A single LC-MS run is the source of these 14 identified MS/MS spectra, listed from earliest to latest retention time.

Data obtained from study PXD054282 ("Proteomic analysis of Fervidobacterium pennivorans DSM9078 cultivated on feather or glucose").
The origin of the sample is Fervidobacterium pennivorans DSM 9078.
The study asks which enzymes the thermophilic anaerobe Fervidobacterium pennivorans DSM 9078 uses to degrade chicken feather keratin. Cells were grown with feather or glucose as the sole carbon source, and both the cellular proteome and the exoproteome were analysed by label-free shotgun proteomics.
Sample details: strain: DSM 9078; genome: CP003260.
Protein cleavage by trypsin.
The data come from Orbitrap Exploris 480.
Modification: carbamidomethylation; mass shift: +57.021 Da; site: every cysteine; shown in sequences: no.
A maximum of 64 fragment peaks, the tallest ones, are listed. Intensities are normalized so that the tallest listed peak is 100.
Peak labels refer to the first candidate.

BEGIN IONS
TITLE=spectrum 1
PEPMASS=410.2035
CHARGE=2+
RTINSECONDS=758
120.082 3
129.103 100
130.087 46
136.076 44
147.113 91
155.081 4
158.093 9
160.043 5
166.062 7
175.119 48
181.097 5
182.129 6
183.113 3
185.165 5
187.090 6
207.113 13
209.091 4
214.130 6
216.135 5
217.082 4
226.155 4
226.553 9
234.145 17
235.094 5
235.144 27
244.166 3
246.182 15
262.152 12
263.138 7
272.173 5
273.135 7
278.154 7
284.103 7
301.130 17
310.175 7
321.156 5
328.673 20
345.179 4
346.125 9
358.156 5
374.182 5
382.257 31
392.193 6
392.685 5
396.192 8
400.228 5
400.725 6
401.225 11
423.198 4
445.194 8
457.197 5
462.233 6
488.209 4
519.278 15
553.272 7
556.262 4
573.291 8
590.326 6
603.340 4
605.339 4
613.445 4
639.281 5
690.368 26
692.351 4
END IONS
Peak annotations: 147.113 y1, 234.145 y2, 519.278 y5, 328.673 y6^2, 301.130 b2, 129.103 y1-H2O, 130.087 y1-NH3, 216.135 y2-H2O, 345.179 y3-H2O, 273.135 a2, 423.198 HGVE internal, 136.076 immonium Y
ID: YHGVESK
Conf.: 99%
Formula: C36H54N10O12; Mass error: +0.2 ppm; Protein's organism: Fervidobacterium pennivorans; Order not fixed by the main ion series: G3-E5

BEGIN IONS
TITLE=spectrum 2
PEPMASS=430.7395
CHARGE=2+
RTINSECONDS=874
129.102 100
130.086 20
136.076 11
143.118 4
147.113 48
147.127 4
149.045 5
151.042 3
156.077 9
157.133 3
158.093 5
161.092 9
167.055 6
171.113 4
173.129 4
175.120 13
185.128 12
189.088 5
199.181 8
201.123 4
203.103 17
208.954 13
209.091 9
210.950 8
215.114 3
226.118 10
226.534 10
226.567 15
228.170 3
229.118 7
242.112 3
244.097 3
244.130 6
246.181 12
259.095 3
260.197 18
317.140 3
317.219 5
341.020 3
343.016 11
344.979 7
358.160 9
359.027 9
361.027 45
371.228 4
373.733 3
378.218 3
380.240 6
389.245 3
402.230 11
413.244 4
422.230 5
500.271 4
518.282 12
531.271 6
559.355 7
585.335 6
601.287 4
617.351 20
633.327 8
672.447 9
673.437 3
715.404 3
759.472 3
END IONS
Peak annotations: 147.113 y1, 260.197 y2, 389.245 y3, 518.282 y4, 617.351 y5, 244.130 b2, 601.287 b5, 129.102 y1-H2O, 130.086 y1-NH3, 371.228 y3-H2O, 500.271 y4-H2O, 226.118 b2-H2O, 422.230 precursor-NH3^2, 358.160 VEE internal
ID: DKVEEIK
Conf.: 99%
Formula: C37H65N9O14; Mass error: -0.8 ppm; Protein's organism: Fervidobacterium pennivorans; Order not fixed by the main ion series: D1-K2

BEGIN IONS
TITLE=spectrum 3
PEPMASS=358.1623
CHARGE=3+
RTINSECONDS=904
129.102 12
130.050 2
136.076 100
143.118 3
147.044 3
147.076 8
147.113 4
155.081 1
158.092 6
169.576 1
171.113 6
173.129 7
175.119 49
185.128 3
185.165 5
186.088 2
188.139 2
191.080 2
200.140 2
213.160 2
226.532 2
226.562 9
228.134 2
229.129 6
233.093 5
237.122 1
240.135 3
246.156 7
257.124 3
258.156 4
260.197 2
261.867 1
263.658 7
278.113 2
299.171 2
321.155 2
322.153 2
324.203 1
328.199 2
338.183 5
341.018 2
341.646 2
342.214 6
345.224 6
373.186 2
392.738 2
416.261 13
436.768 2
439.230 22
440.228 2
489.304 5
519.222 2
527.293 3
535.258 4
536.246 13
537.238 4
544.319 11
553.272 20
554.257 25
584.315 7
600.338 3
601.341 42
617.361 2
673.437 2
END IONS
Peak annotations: 175.119 y1, 322.153 y2, 535.258 b4, 158.092 y1-NH3, 258.156 y2-CH4SO, 373.186 y3-CH4SO, 240.135 b2-H2O, 136.076 immonium Y
ID: EKYNTDM(ox)R
Conf.: 85%
Next best: something else (confidence 15%)
Formula: C43H69N13O17S; Mass error: -0.4 ppm; Protein's organism: Fervidobacterium pennivorans; Order not fixed by the main ion series: E1-N4, T5-D6
Likely also present: IGQAVAR (2+, m/z 357.72): 171.113 b2, 246.156 y2, 299.171 b3, 345.224 y3, 416.261 y4, 544.319 y5, 601.341 y6

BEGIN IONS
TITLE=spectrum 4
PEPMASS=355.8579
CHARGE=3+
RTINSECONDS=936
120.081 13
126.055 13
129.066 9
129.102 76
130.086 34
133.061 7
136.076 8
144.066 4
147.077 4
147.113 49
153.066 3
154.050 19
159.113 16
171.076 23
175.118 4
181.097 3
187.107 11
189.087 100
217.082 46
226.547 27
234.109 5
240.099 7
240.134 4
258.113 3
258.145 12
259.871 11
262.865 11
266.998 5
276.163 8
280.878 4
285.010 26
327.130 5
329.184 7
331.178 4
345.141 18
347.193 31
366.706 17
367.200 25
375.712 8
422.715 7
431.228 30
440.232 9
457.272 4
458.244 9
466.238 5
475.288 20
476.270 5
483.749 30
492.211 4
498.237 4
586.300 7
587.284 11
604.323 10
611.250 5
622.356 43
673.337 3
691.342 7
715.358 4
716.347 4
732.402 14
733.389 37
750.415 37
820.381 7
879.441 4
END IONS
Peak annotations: 147.113 y1, 347.193 y3, 475.288 y4, 622.356 y5, 750.415 y6, 375.712 y6^2, 440.232 y7^2, 483.749 y8^2, 187.107 b2, 129.102 y1-H2O, 130.086 y1-NH3, 258.145 y2-H2O, 329.184 y3-H2O, 457.272 y4-H2O, 732.402 y6-H2O, 733.389 y6-NH3, 366.706 y6-H2O^2, 367.200 y6-NH3^2, 431.228 y7-H2O^2, 159.113 a2, 189.087 SE-CO internal, 217.082 SE internal, 327.130 SEQ-H2O internal, 345.141 SEQ internal, 492.211 SEQF internal, 120.081 immonium F
ID: VSEQFKAEK
Conf.: 99%
Formula: C47H76N12O16; Mass error: +1.5 ppm; Protein's organism: Fervidobacterium pennivorans; Order not fixed by the main ion series: A7-E8

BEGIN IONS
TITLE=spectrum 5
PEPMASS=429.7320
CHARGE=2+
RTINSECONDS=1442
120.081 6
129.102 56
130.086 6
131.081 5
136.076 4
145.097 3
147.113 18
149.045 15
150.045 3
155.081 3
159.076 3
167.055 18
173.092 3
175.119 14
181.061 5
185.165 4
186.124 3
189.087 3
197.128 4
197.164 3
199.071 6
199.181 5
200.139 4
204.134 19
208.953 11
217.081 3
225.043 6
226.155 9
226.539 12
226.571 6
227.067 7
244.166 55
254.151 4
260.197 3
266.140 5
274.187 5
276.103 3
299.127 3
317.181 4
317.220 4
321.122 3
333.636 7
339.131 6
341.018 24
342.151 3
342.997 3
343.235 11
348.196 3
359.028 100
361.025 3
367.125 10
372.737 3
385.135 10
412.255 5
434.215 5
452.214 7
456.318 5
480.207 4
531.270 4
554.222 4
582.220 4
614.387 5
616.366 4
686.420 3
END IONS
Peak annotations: 147.113 y1, 244.166 y2, 343.235 y3, 456.318 y4, 614.387 y6, 129.102 y1-H2O, 130.086 y1-NH3, 226.155 y2-H2O, 227.067 b2-H2O, 385.135 b4-H2O, 217.081 a2
ID: EDGTIVPK
Conf.: 99%
Formula: C37H63N9O14; Mass error: -0.0 ppm; Protein's organism: Fervidobacterium pennivorans; Order not fixed by the main ion series: E1-D2, G3-T4

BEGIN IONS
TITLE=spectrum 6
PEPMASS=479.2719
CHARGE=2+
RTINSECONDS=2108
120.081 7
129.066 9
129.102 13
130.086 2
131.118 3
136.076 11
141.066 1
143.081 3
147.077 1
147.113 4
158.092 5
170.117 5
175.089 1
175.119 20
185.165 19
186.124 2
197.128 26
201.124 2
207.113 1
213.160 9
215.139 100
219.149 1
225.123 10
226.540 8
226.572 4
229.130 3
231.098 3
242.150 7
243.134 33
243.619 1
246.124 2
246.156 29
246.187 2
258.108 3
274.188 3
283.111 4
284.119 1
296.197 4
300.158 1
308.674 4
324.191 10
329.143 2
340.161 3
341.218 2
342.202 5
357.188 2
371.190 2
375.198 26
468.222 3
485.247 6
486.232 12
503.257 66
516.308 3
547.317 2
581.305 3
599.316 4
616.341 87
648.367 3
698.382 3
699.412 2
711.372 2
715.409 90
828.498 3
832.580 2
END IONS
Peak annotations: 175.119 y1, 246.156 y2, 375.198 y3, 503.257 y4, 616.341 y5, 308.674 y5^2, 715.409 y6, 828.498 y7, 243.134 b2, 342.202 b3, 158.092 y1-NH3, 229.130 y2-NH3, 357.188 y3-H2O, 485.247 y4-H2O, 486.232 y4-NH3, 243.619 y4-NH3^2, 599.316 y5-NH3, 300.158 y5-NH3^2, 698.382 y6-NH3, 225.123 b2-H2O, 324.191 b3-H2O, 215.139 a2, 185.165 IV-CO internal, 213.160 IV internal, 242.150 LQ internal, 258.108 QE internal, 329.143 QEA internal, 341.218 VLQ internal, 371.190 LQE internal
ID: EIVLQEAR
Conf.: 99%
Formula: C41H72N12O14; Mass error: +0.2 ppm; Protein's organism: Fervidobacterium pennivorans; Order not fixed by the main ion series: none

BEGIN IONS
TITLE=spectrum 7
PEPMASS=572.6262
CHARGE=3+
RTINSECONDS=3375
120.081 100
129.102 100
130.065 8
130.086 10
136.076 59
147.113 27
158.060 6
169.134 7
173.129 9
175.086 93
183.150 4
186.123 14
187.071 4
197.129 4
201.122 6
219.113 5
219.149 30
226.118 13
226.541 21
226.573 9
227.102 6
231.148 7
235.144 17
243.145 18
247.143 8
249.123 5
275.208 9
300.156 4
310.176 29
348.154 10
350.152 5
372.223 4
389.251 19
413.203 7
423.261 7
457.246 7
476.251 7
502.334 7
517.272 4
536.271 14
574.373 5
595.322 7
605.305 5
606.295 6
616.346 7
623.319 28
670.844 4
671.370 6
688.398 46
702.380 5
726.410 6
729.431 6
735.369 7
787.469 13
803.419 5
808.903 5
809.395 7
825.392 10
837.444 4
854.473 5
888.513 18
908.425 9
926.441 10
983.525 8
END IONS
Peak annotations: 147.113 y1, 310.176 y2, 423.261 y3, 726.410 y6, 854.473 y7, 983.525 y8, 670.844 y11^2, 735.369 y12^2, 808.903 y13^2, 247.143 b2, 129.102 y1-H2O, 130.086 y1-NH3, 837.444 y7-NH3, 219.149 a2, 120.081 immonium F, 136.076 immonium Y
ID: VFEDNKEQGFVLYK
Conf.: 99%
Formula: C80H118N18O24; Mass error: +0.1 ppm; Protein's organism: Fervidobacterium pennivorans; Order not fixed by the main ion series: D4-K6, G9-V11

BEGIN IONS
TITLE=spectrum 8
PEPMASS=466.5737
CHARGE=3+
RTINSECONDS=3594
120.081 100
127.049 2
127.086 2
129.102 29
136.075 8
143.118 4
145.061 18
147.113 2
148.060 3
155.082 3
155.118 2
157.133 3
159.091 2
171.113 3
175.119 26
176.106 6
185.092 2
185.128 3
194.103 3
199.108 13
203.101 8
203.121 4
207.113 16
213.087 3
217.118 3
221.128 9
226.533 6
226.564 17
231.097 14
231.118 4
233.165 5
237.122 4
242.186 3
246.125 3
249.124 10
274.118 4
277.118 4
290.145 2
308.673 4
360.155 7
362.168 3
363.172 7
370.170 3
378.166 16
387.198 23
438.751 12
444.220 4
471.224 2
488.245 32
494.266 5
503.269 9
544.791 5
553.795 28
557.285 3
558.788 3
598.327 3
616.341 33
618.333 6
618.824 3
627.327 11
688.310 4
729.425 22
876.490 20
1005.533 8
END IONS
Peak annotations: 175.119 y1, 290.145 y2, 387.198 y3, 194.103 y3^2, 488.245 y4, 616.341 y5, 308.673 y5^2, 729.425 y6, 876.490 y7, 438.751 y7^2, 1005.533 y8, 503.269 y8^2, 553.795 y9^2, 627.327 y10^2, 145.061 b2, 370.170 y3-NH3, 598.327 y5-H2O, 494.266 y8-H2O^2, 544.791 y9-H2O^2, 127.049 b2-H2O, 274.118 b3-H2O, 171.113 TP-CO internal, 185.092 PD-CO internal, 199.108 TP internal, 203.101 TE-CO internal, 213.087 PD internal, 221.128 FT-CO internal, 231.097 TE internal, 242.186 LK internal, 249.124 FT internal, 277.118 EF internal, 360.155 FTE-H2O internal, 378.166 FTE internal, 120.081 immonium F
ID: GSFTEFLKTPDR
Conf.: 99%
Formula: C63H96N16O20; Mass error: +0.4 ppm; Protein's organism: Fervidobacterium pennivorans; Order not fixed by the main ion series: G1-S2

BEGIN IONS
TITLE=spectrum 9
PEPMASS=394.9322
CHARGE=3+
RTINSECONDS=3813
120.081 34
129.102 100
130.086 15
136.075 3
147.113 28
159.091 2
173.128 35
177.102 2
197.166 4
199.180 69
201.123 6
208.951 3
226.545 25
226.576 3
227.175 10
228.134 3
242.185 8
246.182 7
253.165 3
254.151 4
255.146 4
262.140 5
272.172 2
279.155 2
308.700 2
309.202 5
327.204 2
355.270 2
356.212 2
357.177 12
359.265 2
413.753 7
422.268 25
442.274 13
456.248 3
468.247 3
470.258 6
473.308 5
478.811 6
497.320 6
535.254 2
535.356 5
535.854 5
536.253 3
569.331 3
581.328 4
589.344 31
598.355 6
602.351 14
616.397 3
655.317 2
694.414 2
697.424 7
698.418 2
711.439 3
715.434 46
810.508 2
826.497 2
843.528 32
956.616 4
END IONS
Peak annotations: 147.113 y1, 246.182 y2, 359.265 y3, 473.308 y4, 602.351 y5, 715.434 y6, 843.528 y7, 422.268 y7^2, 956.616 y8, 478.811 y8^2, 535.356 y9^2, 227.175 b2, 129.102 y1-H2O, 130.086 y1-NH3, 697.424 y6-H2O, 826.497 y7-NH3, 413.753 y7-NH3^2, 199.180 a2, 228.134 NL internal, 242.185 IK internal, 327.204 NLV internal, 355.270 IIK internal, 357.177 IEN internal, 456.248 ENLV internal, 470.258 IENL internal, 535.854 y9^2 isotope
ID: IIIKIENLVK
Conf.: 99%
Formula: C56H103N13O14; Mass error: +0.0 ppm; Protein's organism: Fervidobacterium pennivorans; Order not fixed by the main ion series: none

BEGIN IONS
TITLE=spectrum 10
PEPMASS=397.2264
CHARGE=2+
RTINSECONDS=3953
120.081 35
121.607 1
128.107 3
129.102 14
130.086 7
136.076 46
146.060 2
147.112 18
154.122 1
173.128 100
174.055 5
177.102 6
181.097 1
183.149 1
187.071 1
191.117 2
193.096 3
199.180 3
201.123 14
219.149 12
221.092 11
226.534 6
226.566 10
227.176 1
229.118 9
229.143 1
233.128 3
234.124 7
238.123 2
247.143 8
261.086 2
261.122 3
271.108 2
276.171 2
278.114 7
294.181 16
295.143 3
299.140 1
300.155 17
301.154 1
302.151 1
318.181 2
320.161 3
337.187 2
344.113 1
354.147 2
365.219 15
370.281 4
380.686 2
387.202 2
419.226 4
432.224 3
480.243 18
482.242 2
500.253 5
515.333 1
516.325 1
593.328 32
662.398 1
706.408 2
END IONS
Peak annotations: 147.112 y1, 294.181 y2, 365.219 y3, 480.243 y4, 593.328 y5, 706.408 y6, 201.123 b2, 129.102 y1-H2O, 130.086 y1-NH3, 276.171 y2-H2O, 173.128 a2, 187.071 DA internal, 199.180 LI-CO internal, 227.176 LI internal, 229.118 ID internal, 300.155 IDA internal, 120.081 immonium F
ID: SLIDAFK
Conf.: 99%
Formula: C37H60N8O11; Mass error: +0.1 ppm; Protein's organism: Fervidobacterium pennivorans; Order not fixed by the main ion series: none

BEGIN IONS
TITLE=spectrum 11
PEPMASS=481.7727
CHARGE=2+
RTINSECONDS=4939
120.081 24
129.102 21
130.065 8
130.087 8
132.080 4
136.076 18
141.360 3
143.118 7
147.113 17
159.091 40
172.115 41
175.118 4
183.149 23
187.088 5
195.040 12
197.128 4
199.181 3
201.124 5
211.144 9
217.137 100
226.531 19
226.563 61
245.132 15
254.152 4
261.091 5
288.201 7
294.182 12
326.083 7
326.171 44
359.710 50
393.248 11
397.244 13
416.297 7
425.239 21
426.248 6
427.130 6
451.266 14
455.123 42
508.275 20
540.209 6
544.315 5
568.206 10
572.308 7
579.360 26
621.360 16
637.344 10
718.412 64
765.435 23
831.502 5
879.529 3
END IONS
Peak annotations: 147.113 y1, 294.182 y2, 393.248 y3, 508.275 y4, 621.360 y5, 718.412 y6, 359.710 y6^2, 831.502 y7, 245.132 b2, 129.102 y1-H2O, 130.087 y1-NH3, 217.137 a2, 326.171 PID internal, 425.239 PIDV internal, 572.308 PIDVF internal, 120.081 immonium F
ID: MLPIDVFK
Conf.: 99%
Formula: C46H75N9O11S; Mass error: +0.2 ppm; Protein's organism: Fervidobacterium pennivorans; Order not fixed by the main ion series: none

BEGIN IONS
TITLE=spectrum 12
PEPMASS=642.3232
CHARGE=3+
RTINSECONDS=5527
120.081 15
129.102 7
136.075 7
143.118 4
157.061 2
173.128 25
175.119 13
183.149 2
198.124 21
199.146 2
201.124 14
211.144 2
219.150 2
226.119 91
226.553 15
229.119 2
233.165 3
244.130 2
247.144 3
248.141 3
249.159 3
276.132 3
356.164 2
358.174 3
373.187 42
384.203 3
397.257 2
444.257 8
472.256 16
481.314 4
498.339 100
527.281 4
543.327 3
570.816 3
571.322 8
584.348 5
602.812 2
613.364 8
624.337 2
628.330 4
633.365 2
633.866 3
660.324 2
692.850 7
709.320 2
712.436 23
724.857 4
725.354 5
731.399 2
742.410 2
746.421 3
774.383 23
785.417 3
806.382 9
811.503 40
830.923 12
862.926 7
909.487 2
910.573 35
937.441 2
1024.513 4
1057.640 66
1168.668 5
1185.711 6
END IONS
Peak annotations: 175.119 y1, 602.812 y9^2, 660.324 y10^2, 724.857 y11^2, 806.382 y12^2, 862.926 y13^2, 201.124 b2, 570.816 y9-CH4SO^2, 628.330 y10-CH4SO^2, 692.850 y11-CH4SO^2, 774.383 y12-CH4SO^2, 830.923 y13-CH4SO^2, 173.128 a2, 136.075 immonium Y, 725.354 y11^2 isotope
ID: SLIYEDIM(ox)EALWNRR
Conf.: 90%
Formula: C85H133N23O26S; Mass error: -1.8 ppm; Protein's organism: Fervidobacterium pennivorans; Order not fixed by the main ion series: S1-L2, I7-R14

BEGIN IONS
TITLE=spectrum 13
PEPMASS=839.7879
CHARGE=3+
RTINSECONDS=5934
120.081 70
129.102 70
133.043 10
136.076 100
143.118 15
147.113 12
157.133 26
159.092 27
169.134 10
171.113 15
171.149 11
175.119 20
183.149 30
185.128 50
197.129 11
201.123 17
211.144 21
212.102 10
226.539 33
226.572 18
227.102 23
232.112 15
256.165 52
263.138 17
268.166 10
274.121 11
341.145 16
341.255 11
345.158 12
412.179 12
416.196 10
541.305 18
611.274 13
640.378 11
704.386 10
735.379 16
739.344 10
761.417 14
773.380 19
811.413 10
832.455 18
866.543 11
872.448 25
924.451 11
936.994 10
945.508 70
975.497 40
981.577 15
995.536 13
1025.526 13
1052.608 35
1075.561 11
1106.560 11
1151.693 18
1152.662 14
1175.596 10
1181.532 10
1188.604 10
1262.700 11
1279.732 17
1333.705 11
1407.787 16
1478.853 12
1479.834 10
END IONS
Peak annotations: 147.113 y1, 541.305 y5, 640.378 y6, 866.543 y8, 981.577 y9, 1052.608 y10, 1151.693 y11, 1279.732 y12, 1407.787 y13, 1478.853 y14, 832.455 y16^2, 945.508 y18^2, 185.128 b2, 256.165 b3, 129.102 y1-H2O, 1262.700 y12-NH3, 936.994 y18-NH3^2, 157.133 a2, 341.145 PEN internal, 345.158 AIC internal, 412.179 PENA internal, 416.196 AAIC internal, 611.274 PENAAQ internal, 133.043 immonium C(cam)
ID: IAAICVPENAAQQVADLLVSHGIK
Conf.: 99%
Formula: C110H185N31O34S; Mass error: -0.1 ppm; Protein's organism: Fervidobacterium pennivorans; Order not fixed by the main ion series: I1-A2, I4-V6, P7-E8, N9-A10, S20-I23

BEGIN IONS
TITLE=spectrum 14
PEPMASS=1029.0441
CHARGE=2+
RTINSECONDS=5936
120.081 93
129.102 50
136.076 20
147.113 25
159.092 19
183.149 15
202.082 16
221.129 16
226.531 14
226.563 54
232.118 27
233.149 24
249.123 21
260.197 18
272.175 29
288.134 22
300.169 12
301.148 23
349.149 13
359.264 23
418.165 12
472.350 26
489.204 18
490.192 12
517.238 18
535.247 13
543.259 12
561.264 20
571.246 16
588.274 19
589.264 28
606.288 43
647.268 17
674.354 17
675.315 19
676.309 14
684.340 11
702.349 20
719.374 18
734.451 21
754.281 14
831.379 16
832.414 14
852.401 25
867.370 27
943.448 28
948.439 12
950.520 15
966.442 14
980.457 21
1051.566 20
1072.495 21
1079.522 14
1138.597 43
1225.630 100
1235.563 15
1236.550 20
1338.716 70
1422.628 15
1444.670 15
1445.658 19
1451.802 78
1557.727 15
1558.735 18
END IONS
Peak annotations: 147.113 y1, 260.197 y2, 359.264 y3, 472.350 y4, 734.451 y6, 950.520 y8, 1051.566 y9, 1138.597 y10, 1225.630 y11, 1338.716 y12, 1451.802 y13, 606.288 b6, 719.374 b7, 129.102 y1-H2O, 288.134 b3-H2O, 490.192 b5-NH3, 588.274 b6-H2O, 589.264 b6-NH3, 702.349 b7-NH3, 202.082 SN internal, 301.148 SNV internal, 349.149 FSN internal, 120.081 immonium F
ID: ASFSNVLLSSTTDFDIVIK
Conf.: 99%
Formula: C93H149N21O31; Mass error: +0.4 ppm; Protein's organism: Fervidobacterium pennivorans; Order not fixed by the main ion series: A1-V6, T12-D13, F14-D15